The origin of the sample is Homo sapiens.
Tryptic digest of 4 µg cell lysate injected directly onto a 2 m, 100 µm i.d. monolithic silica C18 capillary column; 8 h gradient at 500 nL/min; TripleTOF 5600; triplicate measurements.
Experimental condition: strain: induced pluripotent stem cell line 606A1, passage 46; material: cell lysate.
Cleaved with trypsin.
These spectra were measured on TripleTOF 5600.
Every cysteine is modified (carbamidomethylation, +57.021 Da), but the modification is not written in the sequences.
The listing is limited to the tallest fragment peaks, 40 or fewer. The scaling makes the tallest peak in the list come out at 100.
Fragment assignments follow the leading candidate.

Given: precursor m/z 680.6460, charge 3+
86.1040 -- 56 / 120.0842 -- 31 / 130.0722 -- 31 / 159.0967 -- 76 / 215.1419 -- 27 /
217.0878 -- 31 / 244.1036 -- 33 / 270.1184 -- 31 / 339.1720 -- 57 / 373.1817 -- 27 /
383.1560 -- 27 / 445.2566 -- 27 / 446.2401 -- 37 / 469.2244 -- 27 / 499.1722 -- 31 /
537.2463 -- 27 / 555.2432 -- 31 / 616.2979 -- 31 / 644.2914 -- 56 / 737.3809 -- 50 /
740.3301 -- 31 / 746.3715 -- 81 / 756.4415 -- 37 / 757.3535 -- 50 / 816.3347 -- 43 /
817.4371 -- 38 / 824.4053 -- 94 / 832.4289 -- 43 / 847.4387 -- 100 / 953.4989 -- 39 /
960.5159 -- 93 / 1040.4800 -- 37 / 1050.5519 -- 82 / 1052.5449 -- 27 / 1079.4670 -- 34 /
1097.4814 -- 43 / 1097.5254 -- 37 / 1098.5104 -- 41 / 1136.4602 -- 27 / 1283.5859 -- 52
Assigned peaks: 737.3809 [y6] | 824.4053 [y7 +S] | 1040.4800 [y9 +SE] | 1097.5254 [y10 +G] | 1283.5859 [y11 +W] | 644.2914 [b6] | 339.1720 [b3-H2O] | 555.2432 [b5-H2O]
Possible peptides:
- ENITDAIWGSESNYEAIK, 90%
Error: -15.8 ppm | Cleavages seen: 6 of 17 | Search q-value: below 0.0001 | From protein: Nuclear pore complex protein Nup133 (NUP133, Q8WUM0)